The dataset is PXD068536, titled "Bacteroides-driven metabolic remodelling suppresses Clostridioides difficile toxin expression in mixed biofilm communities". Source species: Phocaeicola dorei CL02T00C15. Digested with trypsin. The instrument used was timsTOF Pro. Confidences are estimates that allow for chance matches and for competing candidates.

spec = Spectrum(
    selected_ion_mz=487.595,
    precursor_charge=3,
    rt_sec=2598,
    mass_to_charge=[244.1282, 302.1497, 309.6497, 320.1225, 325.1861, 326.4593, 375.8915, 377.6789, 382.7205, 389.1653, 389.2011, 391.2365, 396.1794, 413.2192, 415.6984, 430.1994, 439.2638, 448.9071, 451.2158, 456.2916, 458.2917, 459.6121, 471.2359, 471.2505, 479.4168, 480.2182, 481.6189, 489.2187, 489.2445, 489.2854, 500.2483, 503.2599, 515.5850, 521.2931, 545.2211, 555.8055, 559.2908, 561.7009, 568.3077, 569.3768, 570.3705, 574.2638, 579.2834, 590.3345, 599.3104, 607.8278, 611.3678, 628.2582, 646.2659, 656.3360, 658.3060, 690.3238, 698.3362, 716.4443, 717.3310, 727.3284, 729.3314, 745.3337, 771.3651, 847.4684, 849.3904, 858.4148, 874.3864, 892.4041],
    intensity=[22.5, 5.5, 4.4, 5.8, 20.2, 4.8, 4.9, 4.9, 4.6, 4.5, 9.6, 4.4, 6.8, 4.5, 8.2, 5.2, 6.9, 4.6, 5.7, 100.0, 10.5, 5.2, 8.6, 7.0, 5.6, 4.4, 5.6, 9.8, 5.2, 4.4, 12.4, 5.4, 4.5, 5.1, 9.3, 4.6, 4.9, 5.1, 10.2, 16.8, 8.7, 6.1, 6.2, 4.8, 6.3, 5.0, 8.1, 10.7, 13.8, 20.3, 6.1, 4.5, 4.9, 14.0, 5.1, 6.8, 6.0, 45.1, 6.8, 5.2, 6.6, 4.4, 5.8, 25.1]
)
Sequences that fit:
1. KEGDDTVFIPALR [99%]
PTMs: none
Elemental formula: C65H105N17O21
Theoretical neutral mass: 1459.7671 Da
Measured neutral mass: 1459.763 Da
Peak annotations: 439.2638: y(4)-NH3, 456.2916: y(4), 545.2211: b(5), 569.3768: y(5), 628.2582: b(6)-H2O, 646.2659: b(6), 716.4443: y(6), 727.3284: b(7)-H2O, 745.3337: b(7), 874.3864: b(8)-H2O, 892.4041: b(8)